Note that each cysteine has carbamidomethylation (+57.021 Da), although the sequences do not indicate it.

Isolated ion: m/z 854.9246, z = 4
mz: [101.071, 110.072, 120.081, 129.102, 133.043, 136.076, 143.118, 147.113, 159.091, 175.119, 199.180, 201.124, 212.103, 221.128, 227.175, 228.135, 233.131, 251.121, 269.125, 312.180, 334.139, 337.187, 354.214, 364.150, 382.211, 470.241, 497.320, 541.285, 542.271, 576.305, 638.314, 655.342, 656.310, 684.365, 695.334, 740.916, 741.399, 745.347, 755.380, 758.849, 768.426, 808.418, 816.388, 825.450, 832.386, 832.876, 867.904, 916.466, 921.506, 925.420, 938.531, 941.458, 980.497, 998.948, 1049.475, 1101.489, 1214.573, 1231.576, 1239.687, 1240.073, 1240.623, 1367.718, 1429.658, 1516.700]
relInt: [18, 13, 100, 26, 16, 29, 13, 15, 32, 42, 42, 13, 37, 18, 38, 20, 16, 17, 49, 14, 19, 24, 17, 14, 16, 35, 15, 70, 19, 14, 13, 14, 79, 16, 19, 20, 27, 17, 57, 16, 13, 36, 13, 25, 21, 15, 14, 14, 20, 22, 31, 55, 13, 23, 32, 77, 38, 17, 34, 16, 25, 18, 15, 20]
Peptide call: ILAQDNLGLPNGLTFDAFSSQLCWVDAGTHR
Probability: 99%
PTMs: only the fixed ones
Error: +2.2 ppm
Share of listed intensity explained: 69%
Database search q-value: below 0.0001
From protein: Nidogen-1 (Nid1, P10493)
Observed mass: 3415.669 Da
What each peak is: {"imm. Q": 101.071, "imm. H": 110.072, "imm. F": 120.081, "imm. C(cam)": 133.043, "imm. W": 159.091, "y1": 175.119, "a2": 199.180, "PN internal": 212.103, "b2": 227.175, "NL internal": 228.135, "PNG internal": 269.125, "y2": 312.180, "FDA internal": 334.139, "TFD internal": 364.150, "GLPN internal": 382.211, "y5": 541.285, "b6-NH3": 638.314, "b6": 655.342, "y6": 656.310, "y7": 755.380, "y13²⁺": 758.849, "b7": 768.426, "b8-NH3": 808.418, "b8": 825.450, "y14²⁺": 832.386, "y15²⁺": 867.904, "b9-NH3": 921.506, "y16²⁺": 925.420, "b9": 938.531, "y8": 941.458, "y17²⁺": 998.948, "y18²⁺": 1049.475, "y9": 1101.489, "y10": 1214.573, "y22²⁺": 1240.073, "y12": 1429.658, "y13": 1516.700}

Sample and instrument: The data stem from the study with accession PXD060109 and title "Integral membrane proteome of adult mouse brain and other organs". The specimen is from Mus musculus. Recorded for this sample: genotype: wild type; material: skeletal muscle; extract: integral membrane fraction (carbonate-extracted); time: adult. The proteins were cleaved with trypsin.